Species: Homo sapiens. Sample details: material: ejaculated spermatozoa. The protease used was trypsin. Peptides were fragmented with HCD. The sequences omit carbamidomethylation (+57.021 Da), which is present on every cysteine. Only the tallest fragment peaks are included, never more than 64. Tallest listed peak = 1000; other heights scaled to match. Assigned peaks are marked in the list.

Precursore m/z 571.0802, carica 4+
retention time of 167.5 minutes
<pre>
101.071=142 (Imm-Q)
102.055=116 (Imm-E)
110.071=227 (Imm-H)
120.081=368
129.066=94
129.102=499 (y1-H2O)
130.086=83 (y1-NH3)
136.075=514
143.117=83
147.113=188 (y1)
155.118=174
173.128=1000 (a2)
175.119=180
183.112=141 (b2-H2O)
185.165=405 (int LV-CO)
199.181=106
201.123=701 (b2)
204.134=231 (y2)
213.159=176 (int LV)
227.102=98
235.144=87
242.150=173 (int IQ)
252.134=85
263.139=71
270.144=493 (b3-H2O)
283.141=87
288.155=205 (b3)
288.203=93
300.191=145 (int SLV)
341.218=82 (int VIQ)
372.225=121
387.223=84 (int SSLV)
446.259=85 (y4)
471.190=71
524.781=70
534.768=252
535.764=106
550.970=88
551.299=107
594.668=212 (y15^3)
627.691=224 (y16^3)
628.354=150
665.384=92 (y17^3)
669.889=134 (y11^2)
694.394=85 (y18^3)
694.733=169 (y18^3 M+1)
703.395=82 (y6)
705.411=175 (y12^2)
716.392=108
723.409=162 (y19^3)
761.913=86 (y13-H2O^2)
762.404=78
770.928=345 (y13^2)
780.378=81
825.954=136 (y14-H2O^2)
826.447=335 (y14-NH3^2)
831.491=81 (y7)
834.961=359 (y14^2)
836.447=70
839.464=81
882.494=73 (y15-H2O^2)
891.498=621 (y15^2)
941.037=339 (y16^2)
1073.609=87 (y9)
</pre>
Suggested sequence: LSSLVIQMAHKEIKEKLEGK
Certainty: 99%
Modified residues: none | Source protein: A-kinase anchor protein 4 (AKAP4, Q5JQC9) | Residues the ladder does not order: H10-K11, E12-I13, E15-K16, L17-E18